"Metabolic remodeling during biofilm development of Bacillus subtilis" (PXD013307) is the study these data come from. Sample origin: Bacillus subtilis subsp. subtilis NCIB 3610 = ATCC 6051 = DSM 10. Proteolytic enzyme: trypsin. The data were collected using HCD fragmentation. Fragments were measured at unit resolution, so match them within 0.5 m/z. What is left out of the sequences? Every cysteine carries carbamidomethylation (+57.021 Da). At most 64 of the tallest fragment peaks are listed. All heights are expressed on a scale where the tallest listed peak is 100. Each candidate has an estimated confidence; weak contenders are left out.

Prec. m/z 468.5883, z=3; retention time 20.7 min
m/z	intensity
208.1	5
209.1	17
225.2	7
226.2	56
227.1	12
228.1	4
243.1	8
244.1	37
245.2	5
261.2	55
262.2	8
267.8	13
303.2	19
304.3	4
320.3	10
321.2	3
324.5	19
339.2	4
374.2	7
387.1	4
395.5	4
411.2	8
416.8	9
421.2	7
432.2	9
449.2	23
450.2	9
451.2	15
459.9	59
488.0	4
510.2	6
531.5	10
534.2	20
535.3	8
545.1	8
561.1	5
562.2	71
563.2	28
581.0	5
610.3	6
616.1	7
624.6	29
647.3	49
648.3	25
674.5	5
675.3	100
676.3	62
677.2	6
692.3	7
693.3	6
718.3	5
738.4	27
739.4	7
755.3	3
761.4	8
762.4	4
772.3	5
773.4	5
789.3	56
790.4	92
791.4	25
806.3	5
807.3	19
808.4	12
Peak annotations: 303.2 [y_2 +RK], 209.1 [y_3 2+ +N], 738.4 [y_6 +PHS], 488.0 [y_8 2+ +HV], 531.5 [y_9 2+ +S], 581.0 [y_10 2+ +V], 624.6 [y_11 2+ +S], 416.8 [y_11 3+], 244.1 [b_3 +GVS], 451.2 [b_9 2+], 226.2 [b_3-H2O], 739.4 [y_6 M+1]
Candidates, best first: {"GVSVSHVPHSNRK": "very strong"}
Modified residues: none
Formula: C59H98N22O18
Calculated monoisotopic mass: 1402.7429 Da
Error: +0.1 ppm
Explained intensity: 20%
Cleavages seen: 8 of 12
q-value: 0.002
Protein match: Uncharacterized protein YqaP (yqaP, P45913)
Location: 18-30
Taxon: Bacillus subtilis
Neutral mass: 1402.743 Da
Specificity: one end was not made by the enzyme